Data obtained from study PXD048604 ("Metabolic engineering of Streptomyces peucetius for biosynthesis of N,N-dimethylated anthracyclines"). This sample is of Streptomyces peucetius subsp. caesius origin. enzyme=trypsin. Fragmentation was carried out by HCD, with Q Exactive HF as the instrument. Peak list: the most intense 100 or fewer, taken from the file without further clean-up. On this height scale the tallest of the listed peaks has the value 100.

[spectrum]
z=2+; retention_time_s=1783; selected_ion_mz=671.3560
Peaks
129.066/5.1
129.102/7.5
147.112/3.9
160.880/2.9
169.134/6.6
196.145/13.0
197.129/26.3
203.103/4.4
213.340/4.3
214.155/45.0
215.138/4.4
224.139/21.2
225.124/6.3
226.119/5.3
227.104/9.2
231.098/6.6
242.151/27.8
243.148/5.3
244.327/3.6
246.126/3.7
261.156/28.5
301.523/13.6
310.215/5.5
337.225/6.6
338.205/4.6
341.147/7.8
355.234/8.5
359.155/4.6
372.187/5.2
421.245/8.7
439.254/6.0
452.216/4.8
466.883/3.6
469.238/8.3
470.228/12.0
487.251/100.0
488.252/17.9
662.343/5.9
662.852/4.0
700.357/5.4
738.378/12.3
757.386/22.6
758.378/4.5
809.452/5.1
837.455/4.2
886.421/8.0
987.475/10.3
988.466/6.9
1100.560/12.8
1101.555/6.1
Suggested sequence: QLITEGGGVPENK
Estimated confidence: firm, 99%
PTMs: none
Chemical formula: C57H96N16O21
Monoisotopic mass: 1340.6936 Da
Explained intensity: 82%
Bond coverage: 8 of 12
Precursor neutral mass: 1340.697 Da
Residues whose order the peaks leave open: Q1-L2, G7-V9, P10-E11
Labelled peaks: 147.11 y1, 261.16 y2, 487.25 y4, 700.36 y7, 757.39 y8, 886.42 y9, 987.48 y10, 1100.56 y11, 242.15 b2, 355.23 b3, 129.10 y1-H2O, 243.15 y2-H2O, 372.19 y3-H2O, 469.24 y4-H2O, 470.23 y4-NH3, 224.14 b2-H2O, 225.12 b2-NH3, 337.23 b3-H2O, 338.21 b3-NH3, 439.25 b4-NH3, 738.38 b8-H2O, 837.46 b9-H2O, 214.16 a2, 662.34 precursor-H2O^2+, 169.13 VP-CO internal, 197.13 VP internal, 203.10 TE-CO internal, 215.14 IT internal, 227.10 PE internal, 231.10 TE internal, 341.15 PEN internal, 488.25 y4 isotope, 1101.56 y11 isotope